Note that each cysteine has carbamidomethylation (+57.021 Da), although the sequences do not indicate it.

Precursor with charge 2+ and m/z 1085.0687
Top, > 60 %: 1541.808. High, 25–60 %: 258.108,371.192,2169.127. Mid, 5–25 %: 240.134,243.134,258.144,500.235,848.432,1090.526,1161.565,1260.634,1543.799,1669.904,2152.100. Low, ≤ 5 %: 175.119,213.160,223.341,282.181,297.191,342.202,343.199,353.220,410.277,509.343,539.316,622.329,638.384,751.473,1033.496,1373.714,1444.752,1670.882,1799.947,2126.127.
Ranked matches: {"(carb)-DVLEKPAIVAGGGAPEAYAAAR": "85%"}
Modified residues: carbamylation on the N-terminus | Formula: C95H153N27O31 | Backbone bonds with an ion: 13 of 21 | From protein: Archaeal thermosome (thsA, A0A060HVX6) | Location: 404-425 | Organism: Nitrososphaera viennensis
Peak assignments: y1 175.119, int. VL 213.160, int. EK-H2O 240.134, int. LE 243.134, b2 258.108, int. EK 258.144, int. PAI 282.181, int. KPA 297.191, int. VLE 342.202, a3 343.199, b3 371.192, int. KPAI 410.277, b4 500.235, y6 622.329, y8 848.432, y11 1033.496, y12 1090.526, y13 1161.565, y14 1260.634, y15 1373.714, y16 1444.752, y17 1541.808, y18 1669.904, precursor 2169.127

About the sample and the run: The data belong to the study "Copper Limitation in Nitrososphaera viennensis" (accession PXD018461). The sample analysed here came from Nitrososphaera viennensis EN76. Protease: trypsin. The peptides were measured on Q Exactive Plus. Fragment m/z values are singly charged equivalents where a charge could be assigned, and as recorded otherwise.